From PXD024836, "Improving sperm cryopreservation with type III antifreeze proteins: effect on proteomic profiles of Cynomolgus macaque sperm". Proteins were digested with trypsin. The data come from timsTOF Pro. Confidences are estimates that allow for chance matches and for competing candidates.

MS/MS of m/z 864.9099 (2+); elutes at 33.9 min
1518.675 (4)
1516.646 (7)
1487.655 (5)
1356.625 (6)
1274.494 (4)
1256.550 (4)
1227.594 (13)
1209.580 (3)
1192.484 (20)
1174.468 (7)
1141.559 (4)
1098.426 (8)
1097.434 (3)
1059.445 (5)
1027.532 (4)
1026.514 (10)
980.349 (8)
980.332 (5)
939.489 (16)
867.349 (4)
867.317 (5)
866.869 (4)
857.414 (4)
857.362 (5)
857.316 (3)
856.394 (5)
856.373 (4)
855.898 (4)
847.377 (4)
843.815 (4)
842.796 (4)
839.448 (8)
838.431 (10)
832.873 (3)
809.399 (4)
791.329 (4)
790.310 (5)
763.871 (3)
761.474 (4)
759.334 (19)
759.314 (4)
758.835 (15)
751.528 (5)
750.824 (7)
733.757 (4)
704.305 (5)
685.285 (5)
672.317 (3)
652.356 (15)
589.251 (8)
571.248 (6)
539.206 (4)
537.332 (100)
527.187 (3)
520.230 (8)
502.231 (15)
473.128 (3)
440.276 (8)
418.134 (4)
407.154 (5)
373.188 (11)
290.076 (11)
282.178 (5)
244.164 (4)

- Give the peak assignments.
  y2 +PK 244.164, y4 +PV 440.276, y5 +P 537.332, y6 +D 652.356, y7 +W 838.431, y8 +T 939.489, y9 +S 1026.514, y11 +SN 1227.594, y12 +E 1356.625, y13 +C(cam) 1516.646, y13²⁺ 758.835, b3 +IVC(cam) 373.188, b4 +E 502.231, b5 +S 589.251, b10 1192.484, y11-H2O 1209.580, b5-H2O 571.248, b6-H2O 685.285, b9-H2O 1059.445, b10-H2O 1174.468, parent-H2O²⁺ 855.898, parent-NH3²⁺ 856.394, internal C(cam)E 290.076, y13²⁺ isotope 759.334

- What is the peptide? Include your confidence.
  IVC(cam)ESNSTWDPPVPK (99%)